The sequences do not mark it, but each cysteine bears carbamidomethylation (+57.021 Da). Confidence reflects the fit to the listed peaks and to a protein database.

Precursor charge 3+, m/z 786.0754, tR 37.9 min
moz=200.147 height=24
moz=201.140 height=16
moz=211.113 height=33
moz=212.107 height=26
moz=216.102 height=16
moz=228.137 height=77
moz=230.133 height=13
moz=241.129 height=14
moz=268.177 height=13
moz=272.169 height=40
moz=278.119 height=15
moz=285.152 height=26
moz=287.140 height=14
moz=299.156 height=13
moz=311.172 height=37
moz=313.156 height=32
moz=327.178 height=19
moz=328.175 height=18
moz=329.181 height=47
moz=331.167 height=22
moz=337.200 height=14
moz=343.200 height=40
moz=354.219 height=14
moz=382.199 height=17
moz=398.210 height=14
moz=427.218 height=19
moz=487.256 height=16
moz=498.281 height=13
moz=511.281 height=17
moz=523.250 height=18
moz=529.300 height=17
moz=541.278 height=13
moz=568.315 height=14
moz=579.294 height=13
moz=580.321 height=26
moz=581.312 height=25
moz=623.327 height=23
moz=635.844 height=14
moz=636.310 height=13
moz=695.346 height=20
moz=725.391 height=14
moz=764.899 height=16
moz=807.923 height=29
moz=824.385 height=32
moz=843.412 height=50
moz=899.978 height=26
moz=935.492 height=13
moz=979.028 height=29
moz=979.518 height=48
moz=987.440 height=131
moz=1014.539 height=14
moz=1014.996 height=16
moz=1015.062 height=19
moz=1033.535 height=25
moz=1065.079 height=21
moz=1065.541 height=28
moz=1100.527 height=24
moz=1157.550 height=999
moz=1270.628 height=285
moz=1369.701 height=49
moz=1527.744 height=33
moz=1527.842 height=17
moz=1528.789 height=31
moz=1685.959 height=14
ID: LNTASAIASGTVLGIYEDNRYK
P(correct): 99%
Close rivals: none found
Modified residues: none | Chemical formula: C103H166N28O35 | Theoretical neutral mass: 2355.2070 Da | Bonds covered: 16 of 21 | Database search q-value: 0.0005 | Organism: Corchorus olitorius | Order not fixed by the main ion series: L1-N2, G10-T11, N19-K22
Peak labels: {"y4": 580.321, "y5": 695.346, "y6": 824.385, "y7": 987.440, "y8": 1100.527, "y9": 1157.550, "y9(2+)": 579.294, "y10": 1270.628, "y10(2+)": 635.844, "y11": 1369.701, "y13": 1527.744, "y14(2+)": 807.923, "y15(2+)": 843.412, "y16(2+)": 899.978, "y17(2+)": 935.492, "y18(2+)": 979.028, "y19(2+)": 1014.539, "y20(2+)": 1065.079, "b2": 228.137, "b3": 329.181, "b5": 487.256, "b2-NH3": 211.113, "b3-H2O": 311.172, "b4-H2O": 382.199, "b6-NH3": 541.278, "b8-NH3": 725.391, "b20-H2O(2+)": 1014.996, "a2": 200.147, "NT internal": 216.102, "NTA internal": 287.140, "TASA internal": 331.167, "ASAI internal": 343.200, "y18(2+) M+1": 979.518}

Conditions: The sample was sourced from Corchorus olitorius. The sample: strain: O-4; material: seedling. Digest: trypsin. Acquired on TripleTOF 6600.